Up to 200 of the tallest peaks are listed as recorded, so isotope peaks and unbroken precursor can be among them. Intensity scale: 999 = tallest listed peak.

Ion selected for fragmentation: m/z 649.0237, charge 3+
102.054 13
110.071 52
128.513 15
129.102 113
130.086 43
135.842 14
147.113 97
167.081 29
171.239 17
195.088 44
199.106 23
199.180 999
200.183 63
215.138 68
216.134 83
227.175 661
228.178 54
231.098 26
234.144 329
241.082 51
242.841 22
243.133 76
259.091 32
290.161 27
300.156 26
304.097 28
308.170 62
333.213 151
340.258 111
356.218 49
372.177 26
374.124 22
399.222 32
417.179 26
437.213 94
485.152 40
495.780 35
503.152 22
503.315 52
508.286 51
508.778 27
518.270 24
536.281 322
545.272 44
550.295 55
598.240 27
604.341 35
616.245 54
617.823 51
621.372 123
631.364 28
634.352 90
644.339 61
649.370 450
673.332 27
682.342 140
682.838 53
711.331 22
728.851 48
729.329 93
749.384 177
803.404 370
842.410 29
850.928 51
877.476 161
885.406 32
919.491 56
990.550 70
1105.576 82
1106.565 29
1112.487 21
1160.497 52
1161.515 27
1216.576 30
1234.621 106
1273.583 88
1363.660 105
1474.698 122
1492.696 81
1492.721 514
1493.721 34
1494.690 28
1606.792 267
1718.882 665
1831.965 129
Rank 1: LLLLEEEDLKDMGIVSK
P(correct): 0.99
Chemical formula: C86H149N19O29S; Intensity explained: 69%; Cleavages seen: 15 of 16; Stretches of unproven order: G13-I14
Fragment assignments:
147.113: y1
234.144: y2
333.213: y3
503.315: y5
634.352: y6
749.384: y7
877.476: y8
990.550: y9
495.780: y9++
1105.576: y10
1234.621: y11
617.823: y11++
1363.660: y12
682.342: y12++
1492.721: y13
803.404: y14++
1718.882: y15
1831.965: y16
227.175: b2
340.258: b3
129.102: y1-H2O
130.086: y1-NH3
216.134: y2-H2O
215.138: y4-NH3++
673.332: y12-H2O++
1474.698: y13-H2O
850.928: y15-H2O++
199.180: a2
231.098: internal EE-CO
241.082: internal EE-H2O
243.133: internal LE
259.091: internal EE
304.097: internal DMG
356.218: internal LLE
372.177: internal LEE
417.179: internal DMGI
102.054: Imm-E
200.183: a2 isotope
228.178: b2 isotope
682.838: y12++ isotope
1493.721: y13 isotope

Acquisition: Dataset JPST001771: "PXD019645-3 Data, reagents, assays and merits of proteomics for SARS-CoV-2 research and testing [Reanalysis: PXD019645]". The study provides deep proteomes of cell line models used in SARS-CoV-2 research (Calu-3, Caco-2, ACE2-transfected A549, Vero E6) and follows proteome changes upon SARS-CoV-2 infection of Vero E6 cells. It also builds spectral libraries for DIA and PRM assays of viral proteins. Recorded for this sample: material: cells. The sample was digested using trypsin. Instrument for these spectra: Orbitrap Fusion Lumos.